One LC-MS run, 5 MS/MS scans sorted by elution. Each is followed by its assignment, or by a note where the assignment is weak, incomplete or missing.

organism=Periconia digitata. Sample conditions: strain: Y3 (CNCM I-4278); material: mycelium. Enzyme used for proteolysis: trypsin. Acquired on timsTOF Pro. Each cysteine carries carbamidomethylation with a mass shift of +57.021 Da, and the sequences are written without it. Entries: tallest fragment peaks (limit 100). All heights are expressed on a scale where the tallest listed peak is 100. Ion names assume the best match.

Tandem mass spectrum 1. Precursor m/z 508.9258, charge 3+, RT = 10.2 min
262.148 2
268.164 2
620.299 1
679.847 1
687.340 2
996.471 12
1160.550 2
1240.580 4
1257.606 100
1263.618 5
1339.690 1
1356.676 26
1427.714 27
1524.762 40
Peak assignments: 262.15 is y2 +SR | 687.34 is y6 | 1160.55 is y10 | 1257.61 is y11 +P | 1356.68 is y12 +V | 1427.71 is y13 +A | 268.16 is b3 +PAV | 1263.62 is b12 | 1240.58 is y11-NH3 | 620.30 is y11-H2O++ | 1524.76 is parent
Candidates:
1. PAVPETSRPVNDSR - 90%
Mods: none; Matched intensity: 94%; Cleavages seen: 6 of 13; Protein match: AMP-activated protein kinase glycogen-binding domain-containing protein (PDIGIT_LOCUS15635, A0A9W4USU9); Residues the ladder does not order: E5-R8, P9-D12, S13-R14

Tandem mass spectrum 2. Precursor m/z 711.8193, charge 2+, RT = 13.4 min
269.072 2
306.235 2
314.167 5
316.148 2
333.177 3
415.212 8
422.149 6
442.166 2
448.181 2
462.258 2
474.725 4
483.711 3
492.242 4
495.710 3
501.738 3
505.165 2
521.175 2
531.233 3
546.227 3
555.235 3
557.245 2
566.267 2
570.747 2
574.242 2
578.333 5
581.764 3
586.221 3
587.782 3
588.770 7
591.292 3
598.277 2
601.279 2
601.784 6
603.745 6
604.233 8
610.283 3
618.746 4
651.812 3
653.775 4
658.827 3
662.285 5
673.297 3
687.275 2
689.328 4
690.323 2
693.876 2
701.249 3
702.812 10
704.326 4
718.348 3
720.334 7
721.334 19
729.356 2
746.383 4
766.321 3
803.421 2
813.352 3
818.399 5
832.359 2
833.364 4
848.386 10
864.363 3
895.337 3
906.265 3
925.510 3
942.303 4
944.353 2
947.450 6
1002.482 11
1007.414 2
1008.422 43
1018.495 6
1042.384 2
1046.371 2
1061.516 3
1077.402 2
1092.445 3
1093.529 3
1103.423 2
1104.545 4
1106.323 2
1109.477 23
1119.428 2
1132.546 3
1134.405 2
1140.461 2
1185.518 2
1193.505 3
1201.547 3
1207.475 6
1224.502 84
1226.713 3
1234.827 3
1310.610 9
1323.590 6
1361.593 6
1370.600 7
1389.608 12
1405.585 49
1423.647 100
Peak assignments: 462.26 is y4 | 591.29 is y5 +E | 720.33 is y6 +E | 848.39 is y7 +Q | 1008.42 is y8 +C | 1109.48 is y9 +T | 555.24 is y9++ | 1224.50 is y10 +D | 1323.59 is y11 +V | 662.29 is y11++ | 314.17 is b3 +VVD | 415.21 is b4 +T | 832.36 is b7 +CQE | 495.71 is y8-H2O++ | 1092.45 is y9-NH3 | 546.23 is y9-H2O++ | 1207.48 is y10-NH3 | 603.75 is y10-H2O++ | 604.23 is y10-NH3++ | 653.78 is y11-NH3++ | 557.25 is b5-H2O | 944.35 is b8-NH3 | 702.81 is parent-H2O++ | 316.15 is internal-VDT | 505.17 is internal-DTCQ
Candidates:
1. VVDTCQEEDSLK - 99%
Mods: only the fixed ones; Matched intensity: 37%; Cleavages seen: 8 of 11; Protein match: Protein transport protein SEC23 (PDIGIT_LOCUS11774, A0A9W4XP61); Residues the ladder does not order: D9-K12

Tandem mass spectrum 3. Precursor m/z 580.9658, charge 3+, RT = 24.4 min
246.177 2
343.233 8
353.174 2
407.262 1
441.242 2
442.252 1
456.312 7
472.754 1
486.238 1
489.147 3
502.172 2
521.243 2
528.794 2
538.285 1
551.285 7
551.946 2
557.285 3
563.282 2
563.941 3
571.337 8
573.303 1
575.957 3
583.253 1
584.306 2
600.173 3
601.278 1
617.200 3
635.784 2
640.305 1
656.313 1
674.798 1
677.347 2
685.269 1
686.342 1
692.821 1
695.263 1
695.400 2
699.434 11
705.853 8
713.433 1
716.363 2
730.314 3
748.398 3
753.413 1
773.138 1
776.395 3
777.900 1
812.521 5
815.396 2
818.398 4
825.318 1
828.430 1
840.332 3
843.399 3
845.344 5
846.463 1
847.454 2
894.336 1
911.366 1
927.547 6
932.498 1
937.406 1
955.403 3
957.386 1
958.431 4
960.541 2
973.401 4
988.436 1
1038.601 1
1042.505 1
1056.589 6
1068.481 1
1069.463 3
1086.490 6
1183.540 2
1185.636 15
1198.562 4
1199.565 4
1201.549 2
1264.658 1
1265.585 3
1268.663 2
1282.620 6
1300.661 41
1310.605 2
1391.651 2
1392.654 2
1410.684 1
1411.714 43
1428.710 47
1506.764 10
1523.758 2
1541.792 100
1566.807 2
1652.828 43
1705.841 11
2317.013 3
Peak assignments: 246.18 is y2 +VK | 343.23 is y3 +P | 456.31 is y4 +I | 571.34 is y5 +D | 699.43 is y6 +K | 812.52 is y7 +L | 927.55 is y8 +D | 1056.59 is y9 +E | 528.79 is y9++ | 1185.64 is y10 +E | 1300.66 is y11 +D | 1428.71 is y12 +Q | 1541.79 is y13 +L | 557.29 is y14+++ +Q | 441.24 is b4 | 1038.60 is y9-H2O | 584.31 is y10-H2O++ | 1282.62 is y11-H2O | 1410.68 is y12-H2O | 1411.71 is y12-NH3 | 705.85 is y12-H2O++ | 1523.76 is y13-H2O | 1652.83 is y14-NH3 | 911.37 is b8-H2O | 502.17 is internal-QDEE
Candidates:
1. AQLQDEEDLKDIPVK - 99%
Mods: none; Matched intensity: 69%; Cleavages seen: 13 of 14; Protein match: Elongation factor 2 (PDIGIT_LOCUS278, A0A9W4XJB9); Residues the ladder does not order: V14-K15

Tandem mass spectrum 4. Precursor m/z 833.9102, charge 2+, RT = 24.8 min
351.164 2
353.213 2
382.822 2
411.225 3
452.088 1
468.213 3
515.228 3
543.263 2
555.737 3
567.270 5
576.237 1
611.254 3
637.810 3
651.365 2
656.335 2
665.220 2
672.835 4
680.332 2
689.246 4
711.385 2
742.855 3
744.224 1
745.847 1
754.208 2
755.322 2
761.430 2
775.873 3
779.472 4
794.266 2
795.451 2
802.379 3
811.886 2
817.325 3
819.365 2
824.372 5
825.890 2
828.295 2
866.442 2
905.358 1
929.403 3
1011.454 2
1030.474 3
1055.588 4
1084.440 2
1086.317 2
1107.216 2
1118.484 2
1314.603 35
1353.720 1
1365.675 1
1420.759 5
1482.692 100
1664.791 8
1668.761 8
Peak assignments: 802.38 is y7 | 1118.48 is y10 +DSN | 1314.60 is y12 +PV | 1482.69 is y14 +PA | 353.21 is b4 | 567.27 is internal-PAPVDS
Candidates:
1. ALPAPVDSNPESDLNK - 50%

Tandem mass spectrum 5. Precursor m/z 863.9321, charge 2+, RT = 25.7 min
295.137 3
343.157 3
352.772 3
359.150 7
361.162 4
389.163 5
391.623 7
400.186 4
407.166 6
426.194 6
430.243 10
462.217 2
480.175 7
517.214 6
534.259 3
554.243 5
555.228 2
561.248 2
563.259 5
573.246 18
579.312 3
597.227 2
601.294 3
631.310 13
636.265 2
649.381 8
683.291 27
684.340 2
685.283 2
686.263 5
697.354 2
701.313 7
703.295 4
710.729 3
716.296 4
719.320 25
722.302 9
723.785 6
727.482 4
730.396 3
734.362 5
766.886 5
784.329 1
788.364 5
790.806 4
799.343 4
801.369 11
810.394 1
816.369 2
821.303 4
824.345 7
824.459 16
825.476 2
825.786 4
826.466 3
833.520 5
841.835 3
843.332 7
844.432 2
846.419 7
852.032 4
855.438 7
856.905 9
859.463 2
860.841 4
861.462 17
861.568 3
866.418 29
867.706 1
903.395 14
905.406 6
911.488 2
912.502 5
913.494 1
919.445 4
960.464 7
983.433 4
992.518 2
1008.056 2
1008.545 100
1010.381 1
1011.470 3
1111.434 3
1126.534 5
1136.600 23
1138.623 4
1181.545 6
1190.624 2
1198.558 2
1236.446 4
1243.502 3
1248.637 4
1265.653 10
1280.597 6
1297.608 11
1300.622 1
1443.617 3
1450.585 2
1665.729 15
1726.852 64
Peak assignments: 430.24 is y3 +PWK | 824.46 is y7 | 911.49 is y8 +S | 1008.55 is y9 +P | 1136.60 is y10 +Q | 1265.65 is y11 +E | 734.36 is y13++ +TT | 462.22 is b5 | 719.32 is b7 +EQ | 816.37 is b8 +P | 903.40 is b9 +S | 1198.56 is b12 +PPT | 1297.61 is b13 +V | 1248.64 is y11-NH3 | 343.16 is b4-H2O | 573.25 is b6-H2O | 701.31 is b7-H2O | 799.34 is b8-NH3 | 983.43 is b10-NH3 | 1181.55 is b12-NH3 | 1280.60 is b13-NH3 | 855.44 is parent-NH3++ | 1726.85 is parent | 579.31 is internal-PSPPTV
Candidates:
1. ASTTTEQPSPPTVPWK - 90%
Mods: none; Matched intensity: 47%; Cleavages seen: 8 of 15; Protein match: DUF1783-domain-containing protein (PDIGIT_LOCUS11771, A0A9W4UME2); Residues the ladder does not order: A1-T3, P10-T12, P14-K16